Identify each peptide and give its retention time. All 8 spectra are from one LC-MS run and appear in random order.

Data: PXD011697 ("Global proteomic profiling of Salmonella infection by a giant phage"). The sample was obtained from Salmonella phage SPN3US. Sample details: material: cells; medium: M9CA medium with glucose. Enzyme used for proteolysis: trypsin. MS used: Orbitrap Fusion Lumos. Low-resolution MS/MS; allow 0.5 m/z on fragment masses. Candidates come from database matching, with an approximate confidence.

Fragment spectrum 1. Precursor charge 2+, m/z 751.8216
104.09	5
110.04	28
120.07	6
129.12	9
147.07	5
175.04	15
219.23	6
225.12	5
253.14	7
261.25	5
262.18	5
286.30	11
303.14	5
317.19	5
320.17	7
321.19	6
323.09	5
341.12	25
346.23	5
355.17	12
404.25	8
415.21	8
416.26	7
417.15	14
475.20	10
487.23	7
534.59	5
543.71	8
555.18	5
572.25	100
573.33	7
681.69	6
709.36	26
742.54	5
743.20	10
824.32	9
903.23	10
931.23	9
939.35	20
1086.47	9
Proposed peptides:
- [Gln->pyro-Glu]-QSSMFDDHPASAAR, probability 99%
Annotated peaks: immonium M (104.09) | immonium H (110.04) | immonium F (120.07) | y1 (175.04) | y3 (317.19) | y7-H2O++ (346.23) | y7++ (355.17) | y4 (404.25) | b4 (417.15) | y5 (475.20) | y10++ (543.71) | y6-NH3 (555.18) | y6 (572.25) | y6 13C (573.33) | y7 (709.36) | y8 (824.32) | a8 (903.23) | b8 (931.23) | y9 (939.35) | y10 (1086.47)
RT: 40.6 min

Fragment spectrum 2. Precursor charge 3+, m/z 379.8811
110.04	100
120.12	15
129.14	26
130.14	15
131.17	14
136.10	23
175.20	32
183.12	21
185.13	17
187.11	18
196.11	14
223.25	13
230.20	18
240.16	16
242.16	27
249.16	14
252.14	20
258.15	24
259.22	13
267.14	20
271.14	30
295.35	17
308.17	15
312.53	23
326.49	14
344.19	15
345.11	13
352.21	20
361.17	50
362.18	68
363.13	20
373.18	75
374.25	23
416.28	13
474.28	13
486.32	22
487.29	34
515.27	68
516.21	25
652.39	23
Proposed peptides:
- RNPFHIPTR, probability 95%
Annotated peaks: immonium H (110.04) | immonium F (120.12) | a1 (129.14) | b2++ (136.10) | y1 (175.20) | y3++ (187.11) | b4-H2O++ (249.16) | b4++ or y2-H2O (258.15) | b2 (271.14) | y5++ (312.53) | y3 (373.18) | y3 13C (374.25) | y4 (486.32) | b4 (515.27) | b4 13C (516.21) | b5 (652.39)
RT: 52.3 min

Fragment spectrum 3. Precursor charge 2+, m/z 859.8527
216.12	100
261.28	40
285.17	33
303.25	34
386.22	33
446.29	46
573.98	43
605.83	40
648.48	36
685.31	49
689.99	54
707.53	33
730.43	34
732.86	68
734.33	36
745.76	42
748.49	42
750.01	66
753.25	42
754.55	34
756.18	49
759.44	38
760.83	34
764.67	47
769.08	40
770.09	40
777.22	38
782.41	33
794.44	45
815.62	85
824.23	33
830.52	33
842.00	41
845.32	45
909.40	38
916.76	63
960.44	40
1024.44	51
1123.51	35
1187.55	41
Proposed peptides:
- TNSTQYDDSNM[Oxidation]GQNK, probability 99%
Annotated peaks: b2 (216.12) | y2 (261.28) | b3-H2O (285.17) | b3 (303.25) | b4-H2O (386.22) | y4 (446.29) | y7 (794.44) | y8 (909.40) | y9 (1024.44) | y10 (1187.55)
RT: 29.9 min

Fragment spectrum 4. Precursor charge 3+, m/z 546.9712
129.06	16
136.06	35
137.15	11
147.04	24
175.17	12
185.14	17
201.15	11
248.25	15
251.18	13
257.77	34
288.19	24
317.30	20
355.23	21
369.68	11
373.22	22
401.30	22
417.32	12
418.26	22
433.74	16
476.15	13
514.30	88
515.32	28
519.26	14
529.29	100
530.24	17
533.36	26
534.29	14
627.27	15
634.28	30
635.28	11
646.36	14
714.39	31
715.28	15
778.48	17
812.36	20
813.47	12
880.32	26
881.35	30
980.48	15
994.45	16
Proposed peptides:
- LHLNYGNLSIPLER, probability 99%
Annotated peaks: immonium Y (136.06) | y1 (175.17) | b2 (251.18) | y4++ (257.77) | y3 (417.32) | y4 (514.30) | y4 13C (515.32) | y5 (627.27) | y6 (714.39) | y6 13C (715.28) | b7 (812.36) | b7 13C (813.47) | b9-H2O (994.45)
RT: 81.7 min

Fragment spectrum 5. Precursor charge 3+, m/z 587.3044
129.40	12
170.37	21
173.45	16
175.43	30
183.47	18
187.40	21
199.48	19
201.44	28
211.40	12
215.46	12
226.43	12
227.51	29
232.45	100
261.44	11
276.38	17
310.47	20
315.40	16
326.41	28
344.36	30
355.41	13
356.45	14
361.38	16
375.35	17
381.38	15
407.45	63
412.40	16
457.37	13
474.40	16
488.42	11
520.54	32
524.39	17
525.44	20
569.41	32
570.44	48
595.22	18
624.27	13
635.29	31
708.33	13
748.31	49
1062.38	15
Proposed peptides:
- AENPIVC[Carbamidomethyl]DIIDLPYK, probability 99%
Annotated peaks: y1-H2O (129.40) | b2 (201.44) | y2 (310.47) | b3 (315.40) | y3 (407.45) | b4 (412.40) | y4 (520.54) | b5 (525.44) | y5 (635.29) | y6 (748.31)
RT: 89.5 min

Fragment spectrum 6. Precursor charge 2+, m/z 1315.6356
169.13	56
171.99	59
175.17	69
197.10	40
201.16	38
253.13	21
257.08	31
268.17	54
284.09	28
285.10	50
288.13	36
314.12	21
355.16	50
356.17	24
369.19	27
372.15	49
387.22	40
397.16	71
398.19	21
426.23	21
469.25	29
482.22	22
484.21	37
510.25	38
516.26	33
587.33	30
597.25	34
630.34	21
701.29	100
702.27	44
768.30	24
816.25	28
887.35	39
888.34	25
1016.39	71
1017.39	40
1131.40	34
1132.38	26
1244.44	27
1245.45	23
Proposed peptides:
- GNISPVAELFNEDLDEADNAEVIR, probability 99%
Annotated peaks: b2 (171.99) | y1 (175.17) | a3 (257.08) | b3-NH3 (268.17) | b3 (285.10) | y2 (288.13) | b4-NH3 (355.16) | y3-H2O (369.19) | b4 (372.15) | y3 (387.22) | b5 (469.25) | y4 (516.26) | y5 (587.33) | y6 (701.29) | y6 13C (702.27) | b8 (768.30) | y7 (816.25) | y8 (887.35) | y8 13C (888.34) | y9 (1016.39) | y9 13C (1017.39) | y10 (1131.40) | y10 13C (1132.38) | y11 (1244.44) | y11 13C (1245.45)
RT: 95.6 min

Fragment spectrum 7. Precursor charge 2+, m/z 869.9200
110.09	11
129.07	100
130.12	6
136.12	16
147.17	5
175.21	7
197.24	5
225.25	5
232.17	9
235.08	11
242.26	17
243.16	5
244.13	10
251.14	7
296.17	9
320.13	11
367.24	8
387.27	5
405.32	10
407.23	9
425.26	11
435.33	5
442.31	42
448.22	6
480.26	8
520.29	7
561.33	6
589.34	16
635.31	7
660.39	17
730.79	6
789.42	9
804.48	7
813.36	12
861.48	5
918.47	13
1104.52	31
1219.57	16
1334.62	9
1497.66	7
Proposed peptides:
- IKYDDGEEEAFPLGR, probability 99%
Annotated peaks: immonium Y (136.12) | y1 (175.21) | b2-NH3 (225.25) | y2 (232.17) | b2 (242.26) | b3-H2O (387.27) | b3 (405.32) | y4-NH3 (425.26) | y4 (442.31) | b4 (520.29) | y5 (589.34) | b5 (635.31) | y6 (660.39) | y7 (789.42) | y14++ (813.36) | y8 (918.47) | y10 (1104.52) | y11 (1219.57) | y12 (1334.62) | y13 (1497.66)
RT: 63.1 min

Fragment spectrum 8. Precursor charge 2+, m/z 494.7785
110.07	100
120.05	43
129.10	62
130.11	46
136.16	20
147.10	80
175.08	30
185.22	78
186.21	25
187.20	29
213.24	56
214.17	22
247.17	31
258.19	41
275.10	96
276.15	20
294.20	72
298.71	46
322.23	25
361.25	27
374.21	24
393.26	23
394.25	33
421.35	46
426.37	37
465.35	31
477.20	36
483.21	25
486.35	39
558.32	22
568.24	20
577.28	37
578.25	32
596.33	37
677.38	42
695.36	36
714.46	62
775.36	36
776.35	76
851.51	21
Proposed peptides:
- HHHALVFK, probability 99%
Annotated peaks: immonium F (120.05) | y1-H2O (129.10) | y1 (147.10) | a2 (247.17) | b2 (275.10) | y2 (294.20) | y3 (393.26) | b3-H2O (394.25) | y7++ (426.37) | b4 (483.21) | y5 (577.28) | b5 (596.33) | b6-H2O (677.38) | b6 (695.36) | y6 (714.46) | y7 (851.51)
RT: 43.3 min